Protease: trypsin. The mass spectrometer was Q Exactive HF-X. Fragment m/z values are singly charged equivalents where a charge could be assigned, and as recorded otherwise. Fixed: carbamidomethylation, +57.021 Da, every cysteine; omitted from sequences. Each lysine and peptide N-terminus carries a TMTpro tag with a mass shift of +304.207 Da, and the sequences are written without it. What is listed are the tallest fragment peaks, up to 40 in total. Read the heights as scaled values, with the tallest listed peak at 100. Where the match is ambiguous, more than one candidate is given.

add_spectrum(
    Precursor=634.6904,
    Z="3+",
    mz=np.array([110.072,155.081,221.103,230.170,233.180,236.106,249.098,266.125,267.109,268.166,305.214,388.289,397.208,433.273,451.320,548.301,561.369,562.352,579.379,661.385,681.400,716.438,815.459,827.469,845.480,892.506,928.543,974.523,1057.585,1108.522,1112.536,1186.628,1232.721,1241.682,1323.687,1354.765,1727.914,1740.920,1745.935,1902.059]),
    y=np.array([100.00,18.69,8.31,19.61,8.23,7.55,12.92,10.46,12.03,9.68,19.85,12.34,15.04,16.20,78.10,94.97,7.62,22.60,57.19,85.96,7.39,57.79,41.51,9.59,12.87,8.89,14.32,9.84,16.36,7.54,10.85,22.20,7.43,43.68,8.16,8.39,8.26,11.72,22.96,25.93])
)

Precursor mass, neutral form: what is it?
Neutral mass: 1901.049 Da; formula: (m/z − 1.00728) × 3.

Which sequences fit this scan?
{"QDLPGLEEHQK": 0.99}

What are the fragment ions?
451.320 → y1
579.379 → y2
716.438 → y3
845.480 → y4
974.523 → y5
1241.682 → y8
1354.765 → y9
433.273 → b1
548.301 → b2
661.385 → b3
815.459 → b5
928.543 → b6
1057.585 → b7
1186.628 → b8
1323.687 → b9
561.369 → y2-H2O
562.352 → y2-NH3
827.469 → y4-H2O
1902.059 → parent
155.081 → internal PG
249.098 → internal EH-H2O
266.125 → internal HQ
267.109 → internal EH
268.166 → internal LPG
397.208 → internal PGLE
110.072 → imm(H)
305.214 → whole tag

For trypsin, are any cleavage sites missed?
No site was missed.

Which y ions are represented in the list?
y1, y2, y3, y4, y5, y8 and y9.